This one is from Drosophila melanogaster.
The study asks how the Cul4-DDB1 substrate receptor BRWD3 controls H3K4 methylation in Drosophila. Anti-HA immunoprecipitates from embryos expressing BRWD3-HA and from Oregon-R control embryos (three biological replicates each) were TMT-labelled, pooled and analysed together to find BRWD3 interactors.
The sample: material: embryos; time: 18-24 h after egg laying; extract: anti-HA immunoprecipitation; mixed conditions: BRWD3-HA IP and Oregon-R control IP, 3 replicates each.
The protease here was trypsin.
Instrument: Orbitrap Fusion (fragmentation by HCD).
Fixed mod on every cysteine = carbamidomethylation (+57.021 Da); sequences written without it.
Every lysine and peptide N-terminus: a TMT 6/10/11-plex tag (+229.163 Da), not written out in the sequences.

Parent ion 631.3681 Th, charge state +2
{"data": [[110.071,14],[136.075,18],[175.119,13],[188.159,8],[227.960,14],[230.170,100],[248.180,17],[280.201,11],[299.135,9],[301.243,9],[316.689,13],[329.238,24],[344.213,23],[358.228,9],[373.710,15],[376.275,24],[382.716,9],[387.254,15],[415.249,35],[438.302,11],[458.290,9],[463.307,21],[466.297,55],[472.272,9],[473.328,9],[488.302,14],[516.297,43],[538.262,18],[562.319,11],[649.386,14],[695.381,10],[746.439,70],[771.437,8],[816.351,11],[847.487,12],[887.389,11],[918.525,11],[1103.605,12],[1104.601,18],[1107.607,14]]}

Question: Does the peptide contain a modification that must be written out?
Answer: Nope.

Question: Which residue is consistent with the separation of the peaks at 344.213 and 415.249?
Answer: The match is alanine (A): gap 71.036, residue mass 71.037.

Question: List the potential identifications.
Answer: NATPWSK
Certainty: 99%
Competing matches: none

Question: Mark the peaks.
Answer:
y1: 376.275
y2: 463.307
y3: 649.386
y4: 746.439
y5: 847.487
y6: 918.525
b1: 344.213
b2: 415.249
b3: 516.297
a2: 387.254
a3: 488.302
tag ion: 230.170

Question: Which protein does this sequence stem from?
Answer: LD43819p (Dmel\CG1416, Q9V9Q4), residues 31 to 37.

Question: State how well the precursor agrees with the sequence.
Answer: The calculated m/z comes out at 631.3689, for an error of -1.2 ppm.

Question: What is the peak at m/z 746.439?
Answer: m/z 746.439 is assigned as y4, that is, the last 4 residues (PWSK), charge 1+.

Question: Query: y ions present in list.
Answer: y1, y2, y3, y4, y5 and y6.